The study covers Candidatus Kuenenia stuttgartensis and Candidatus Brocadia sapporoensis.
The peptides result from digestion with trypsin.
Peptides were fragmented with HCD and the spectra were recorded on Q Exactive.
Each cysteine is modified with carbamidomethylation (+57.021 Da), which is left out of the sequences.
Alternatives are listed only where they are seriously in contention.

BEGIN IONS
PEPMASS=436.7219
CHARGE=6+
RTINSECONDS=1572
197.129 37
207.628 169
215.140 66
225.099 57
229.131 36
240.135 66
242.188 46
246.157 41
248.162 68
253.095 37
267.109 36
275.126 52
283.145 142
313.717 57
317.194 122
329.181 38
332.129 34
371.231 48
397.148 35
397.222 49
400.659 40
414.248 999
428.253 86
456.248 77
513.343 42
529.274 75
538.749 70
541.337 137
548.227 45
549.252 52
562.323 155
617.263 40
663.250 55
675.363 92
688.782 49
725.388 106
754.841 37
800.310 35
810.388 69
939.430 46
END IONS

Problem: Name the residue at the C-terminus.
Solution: Arginine (R)

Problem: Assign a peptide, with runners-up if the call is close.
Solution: LKELGITAGSHSAHHHESGHDPAAR
Estimated confidence: 0.99
Could also be: none

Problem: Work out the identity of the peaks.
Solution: 246.157 y2, 317.194 y3, 414.248 y4, 207.628 y4²⁺, 529.274 y5, 810.388 y8, 939.430 y9, 538.749 y10²⁺, 754.841 y14²⁺, 549.252 y15³⁺, 242.188 b2, 371.231 b3, 541.337 b5, 229.131 y2-NH3, 397.222 y4-NH3, 513.343 a5, 197.129 int. IT-H2O, 215.140 int. IT, 225.099 int. SH, 240.135 int. PAA, 253.095 int. HD, 267.109 int. HE, 275.126 int. HH, 397.148 int. SGHD, 428.253 int. KELG

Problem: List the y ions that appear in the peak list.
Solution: y2, y3, y4, y5, y8, y9, y10, y14 and y15.

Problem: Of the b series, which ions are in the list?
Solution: b2, b3 and b5.